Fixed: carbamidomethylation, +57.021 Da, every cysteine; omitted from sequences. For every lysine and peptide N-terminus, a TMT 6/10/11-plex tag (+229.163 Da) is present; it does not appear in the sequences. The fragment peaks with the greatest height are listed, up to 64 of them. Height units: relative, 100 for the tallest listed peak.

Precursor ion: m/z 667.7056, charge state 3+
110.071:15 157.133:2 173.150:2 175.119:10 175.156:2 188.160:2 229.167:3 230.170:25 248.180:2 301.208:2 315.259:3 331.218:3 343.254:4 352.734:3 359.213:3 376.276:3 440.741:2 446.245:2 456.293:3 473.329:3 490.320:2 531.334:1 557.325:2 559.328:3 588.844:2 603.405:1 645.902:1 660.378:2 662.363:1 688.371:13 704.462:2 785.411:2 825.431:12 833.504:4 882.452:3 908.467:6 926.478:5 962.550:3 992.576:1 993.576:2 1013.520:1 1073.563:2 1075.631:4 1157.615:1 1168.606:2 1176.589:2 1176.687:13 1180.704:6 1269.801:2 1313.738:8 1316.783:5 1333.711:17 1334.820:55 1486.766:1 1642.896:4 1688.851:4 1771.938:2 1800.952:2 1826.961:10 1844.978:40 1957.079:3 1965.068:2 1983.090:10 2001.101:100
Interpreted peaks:
- y1, 175.119
- y4, 704.462
- y4++, 352.734
- y5, 833.504
- y6, 962.550
- y7, 1075.631
- y8, 1176.687
- y8++, 588.844
- y9, 1313.738
- y12, 1642.896
- b1, 359.213
- b2, 446.245
- b3, 559.328
- b4, 688.371
- b5, 825.431
- b6, 926.478
- b8, 1168.606
- b6-H2O, 908.467
- a1, 331.218
- a3, 531.334
- a4, 660.378
- prec, 2001.101
- imm. H, 110.071
- intact tag, 230.170
Rank 1: ESLEHTLEETKAR
Probability: 0.99
Modifications: only the fixed ones
Explained intensity: 54%
Backbone bonds with an ion: 10 of 12
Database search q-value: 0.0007
Source protein: Keratin, type I cytoskeletal 20 (KRT20, P35900)
Measured neutral mass: 2000.095 Da
Order taken from the database: T10-A12

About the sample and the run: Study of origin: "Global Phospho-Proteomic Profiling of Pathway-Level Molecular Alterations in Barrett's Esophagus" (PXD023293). The biological source of the sample is Homo sapiens. Pilot study mapping proteome and phosphoproteome changes in Barrett's esophagus lesions versus paired adjacent normal squamous tissue and biopsies from non-Barrett's patients. Two cohorts of ten biopsies each (discovery, deeply fractionated; validation, shallow) were TMT-multiplexed, with phosphopeptide enrichment. The sample: material: esophageal biopsy; multiplexed: Barrett's esophagus, paired adjacent normal and non-Barrett's control biopsies. Digestion protease: trypsin. Instrument | Q Exactive HF-X. The peak lists were processed by MaxQuant, which moves fragments of known charge to their 1+ m/z.